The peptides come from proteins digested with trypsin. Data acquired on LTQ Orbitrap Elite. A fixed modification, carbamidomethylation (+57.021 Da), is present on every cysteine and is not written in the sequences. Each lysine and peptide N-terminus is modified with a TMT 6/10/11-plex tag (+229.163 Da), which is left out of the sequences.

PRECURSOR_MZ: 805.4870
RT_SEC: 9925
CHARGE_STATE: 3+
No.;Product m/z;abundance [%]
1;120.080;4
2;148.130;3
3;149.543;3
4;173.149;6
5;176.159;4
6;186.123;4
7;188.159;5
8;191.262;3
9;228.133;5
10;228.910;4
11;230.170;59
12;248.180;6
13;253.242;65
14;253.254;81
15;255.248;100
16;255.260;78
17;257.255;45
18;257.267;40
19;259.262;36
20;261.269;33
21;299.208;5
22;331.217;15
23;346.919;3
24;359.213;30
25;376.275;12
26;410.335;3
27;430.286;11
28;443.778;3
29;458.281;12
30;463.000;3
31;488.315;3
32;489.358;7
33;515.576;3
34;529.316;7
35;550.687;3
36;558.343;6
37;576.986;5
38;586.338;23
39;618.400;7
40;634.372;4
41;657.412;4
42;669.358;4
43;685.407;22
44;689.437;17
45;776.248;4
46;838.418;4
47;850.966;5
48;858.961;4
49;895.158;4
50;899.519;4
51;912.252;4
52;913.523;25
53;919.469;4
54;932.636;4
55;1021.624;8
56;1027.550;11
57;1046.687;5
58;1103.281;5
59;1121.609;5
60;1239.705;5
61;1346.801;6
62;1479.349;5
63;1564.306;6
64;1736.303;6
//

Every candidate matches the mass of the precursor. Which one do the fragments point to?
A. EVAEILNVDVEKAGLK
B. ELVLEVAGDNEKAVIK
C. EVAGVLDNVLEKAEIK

EVAGVLDNVLEKAEIK, listed as C.

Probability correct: 0.99
Fragment ions:
228.133 → int VAG
230.170 → cleaved tag
331.217 → a1
359.213 → b1
376.275 → y1
430.286 → a2
458.281 → b2
489.358 → y2
529.316 → b3
558.343 → a4
586.338 → b4
618.400 → y3
657.412 → a5
685.407 → b5
689.437 → y4
913.523 → b7
1027.550 → b8
1046.687 → y5
1239.705 → b10